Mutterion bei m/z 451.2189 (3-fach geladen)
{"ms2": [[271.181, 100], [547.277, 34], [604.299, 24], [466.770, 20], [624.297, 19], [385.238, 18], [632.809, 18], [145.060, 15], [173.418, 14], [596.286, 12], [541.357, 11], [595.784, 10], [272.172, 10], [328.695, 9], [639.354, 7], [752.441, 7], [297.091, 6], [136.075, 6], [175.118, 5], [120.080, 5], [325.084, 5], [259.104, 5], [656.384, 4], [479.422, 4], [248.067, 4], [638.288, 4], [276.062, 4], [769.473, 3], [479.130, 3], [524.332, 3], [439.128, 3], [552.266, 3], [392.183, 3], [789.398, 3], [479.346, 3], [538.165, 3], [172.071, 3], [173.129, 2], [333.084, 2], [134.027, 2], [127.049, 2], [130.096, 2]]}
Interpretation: SGNC(cm)YLDIRPR
P(correct): 99%
Formula: C56H90N18O19S
Precursor mass error: -0.1 ppm
Share of listed intensity explained: 88%
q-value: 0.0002
Source protein: Fibrillin-1 (FBN1, P35555)
Residues: 1531-1541
Precursor neutral mass: 1350.635 Da
Assignments:
m/z 127.05: b2-H2O
m/z 136.08: imm. Y
m/z 145.06: b2
m/z 172.07: int GN
m/z 175.12: y1
m/z 259.10: b3
m/z 271.18: y4^2
m/z 272.17: y2
m/z 276.06: int NC(cm)
m/z 297.09: int C(cm)Y-CO
m/z 325.08: int C(cm)Y
m/z 328.70: y5^2
m/z 333.08: int GNC(cm)
m/z 385.24: y6^2
m/z 392.18: int YLD
m/z 439.13: int NC(cm)Y
m/z 466.77: y7^2
m/z 524.33: y4-NH3
m/z 541.36: y4
m/z 547.28: y8^2
m/z 595.78: y9-NH3^2
m/z 596.29: y9-NH3^2 M+1
m/z 604.30: y9^2
m/z 624.30: y10-NH3^2
m/z 632.81: y10^2
m/z 639.35: y5-NH3
m/z 656.38: y5
m/z 752.44: y6-NH3
m/z 769.47: y6

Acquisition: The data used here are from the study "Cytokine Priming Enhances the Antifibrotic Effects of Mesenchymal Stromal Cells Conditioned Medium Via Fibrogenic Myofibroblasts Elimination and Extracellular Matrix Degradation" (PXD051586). The biological source of the sample is Homo sapiens. Proteins were cut into peptides with trypsin. The measurements were made on Orbitrap Fusion.